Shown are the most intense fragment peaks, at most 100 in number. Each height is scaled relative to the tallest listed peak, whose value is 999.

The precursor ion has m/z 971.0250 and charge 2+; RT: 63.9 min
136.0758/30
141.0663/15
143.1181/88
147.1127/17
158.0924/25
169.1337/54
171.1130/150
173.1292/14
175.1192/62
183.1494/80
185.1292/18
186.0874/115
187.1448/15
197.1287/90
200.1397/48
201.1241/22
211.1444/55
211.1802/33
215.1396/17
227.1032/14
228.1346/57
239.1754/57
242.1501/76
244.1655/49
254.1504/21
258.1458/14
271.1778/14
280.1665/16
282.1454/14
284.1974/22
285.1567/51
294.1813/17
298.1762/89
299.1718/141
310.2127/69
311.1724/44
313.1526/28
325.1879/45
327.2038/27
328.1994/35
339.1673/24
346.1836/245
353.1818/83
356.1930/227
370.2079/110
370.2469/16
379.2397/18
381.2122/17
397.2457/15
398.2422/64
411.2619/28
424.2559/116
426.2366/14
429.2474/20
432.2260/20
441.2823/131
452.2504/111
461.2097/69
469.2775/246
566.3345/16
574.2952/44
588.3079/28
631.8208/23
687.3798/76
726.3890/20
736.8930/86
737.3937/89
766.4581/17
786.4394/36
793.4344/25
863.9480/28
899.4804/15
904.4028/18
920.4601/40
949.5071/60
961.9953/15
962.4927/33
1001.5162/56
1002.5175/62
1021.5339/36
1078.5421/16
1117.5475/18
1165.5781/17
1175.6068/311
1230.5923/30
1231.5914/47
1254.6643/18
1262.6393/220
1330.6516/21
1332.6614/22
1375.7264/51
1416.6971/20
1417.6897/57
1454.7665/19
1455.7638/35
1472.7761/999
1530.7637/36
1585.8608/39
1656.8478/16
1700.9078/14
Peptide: AVANLPISPEYVLIDGNR [firm, 99%]
Mods: none; Formula: C87H141N23O27; Monoisotopic mass: 1940.0367 Da; Share of listed intensity explained: 71%; Bonds covered: 13 of 17; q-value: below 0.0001; Protein match: Ribonuclease HII (rnhB, Q7N8N3); Residues: 93-110; Taxon: Photorhabdus laumondii; Order not shown by the fragments: A1-V2, P9-E10, Y11-V12, G16-N17
Annotated peaks:
Y immonium 136.0758
a2 143.1181
y1-NH3 158.0924
b2 171.1130
int IS-CO 173.1292
y1 175.1192
int LP-CO 183.1494
int AN 186.0874
int NL-CO 200.1397
int IS 201.1241
int LP 211.1444
int PE 227.1032
int NL 228.1346
b3 242.1501
int PIS-H2O 280.1665
int VAN 285.1567
int PIS 298.1762
int ANL 299.1718
int NLP 325.1879
a4 328.1994
b4-NH3 339.1673
y3 346.1836
b4 356.1930
int VANL 398.2422
int LPIS 411.2619
a5 441.2823
b5-NH3 452.2504
y4 461.2097
b5 469.2775
b6 566.3345
y5 574.2952
y10²⁺ 588.3079
y11²⁺ 631.8208
y6 687.3798
y13²⁺ 736.8930
y13²⁺ isotope 737.3937
y14²⁺ 793.4344
y8 949.5071
y10 1175.6068
b12 1254.6643
y11 1262.6393
y12 1375.7264
y13-H2O 1454.7665
y13 1472.7761
y14 1585.8608

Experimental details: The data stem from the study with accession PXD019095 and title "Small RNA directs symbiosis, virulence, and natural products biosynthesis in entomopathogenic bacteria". Organism(s): Photorhabdus laumondii. Enzyme used for proteolysis: trypsin. The measurements were made on Q Exactive.